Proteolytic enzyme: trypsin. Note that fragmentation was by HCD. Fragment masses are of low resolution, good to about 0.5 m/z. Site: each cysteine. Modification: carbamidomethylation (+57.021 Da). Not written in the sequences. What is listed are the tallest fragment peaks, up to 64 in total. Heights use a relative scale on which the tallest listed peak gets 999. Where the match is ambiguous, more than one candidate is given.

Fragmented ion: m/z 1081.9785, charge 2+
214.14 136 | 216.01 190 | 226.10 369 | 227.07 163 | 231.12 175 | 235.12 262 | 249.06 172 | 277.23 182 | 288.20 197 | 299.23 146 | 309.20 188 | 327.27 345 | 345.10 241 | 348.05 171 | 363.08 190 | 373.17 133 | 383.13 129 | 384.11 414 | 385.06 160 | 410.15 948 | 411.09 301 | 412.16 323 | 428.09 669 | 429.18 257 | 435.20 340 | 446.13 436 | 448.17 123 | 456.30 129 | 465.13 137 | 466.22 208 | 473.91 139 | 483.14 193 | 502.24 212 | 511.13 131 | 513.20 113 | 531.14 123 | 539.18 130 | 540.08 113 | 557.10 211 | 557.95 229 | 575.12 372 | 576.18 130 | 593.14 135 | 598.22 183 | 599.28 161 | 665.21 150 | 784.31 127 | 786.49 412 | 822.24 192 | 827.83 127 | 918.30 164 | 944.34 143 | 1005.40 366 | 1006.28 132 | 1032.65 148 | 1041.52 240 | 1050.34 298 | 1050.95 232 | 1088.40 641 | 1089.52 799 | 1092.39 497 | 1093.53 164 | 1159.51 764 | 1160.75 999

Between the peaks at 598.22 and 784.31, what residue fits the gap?
They sit 186.09 apart, and that matches tryptophan (W) (residue mass 186.08).

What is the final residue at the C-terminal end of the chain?
R, arginine.

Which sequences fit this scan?
ETNTM(ox)PQWAGSCWYFLR, confident, 99%

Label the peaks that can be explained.
- b2, 231.12
- y2, 288.20
- b3, 345.10
- b4-H2O, 428.09
- y3, 435.20
- b4, 446.13
- b5-H2O, 575.12
- b5, 593.14
- y4, 598.22
- y5, 784.31
- y6, 944.34
- y8, 1088.40
- y9, 1159.51

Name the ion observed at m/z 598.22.
m/z 598.22 is assigned as y4, that is, the last 4 residues (YFLR), charge 1+.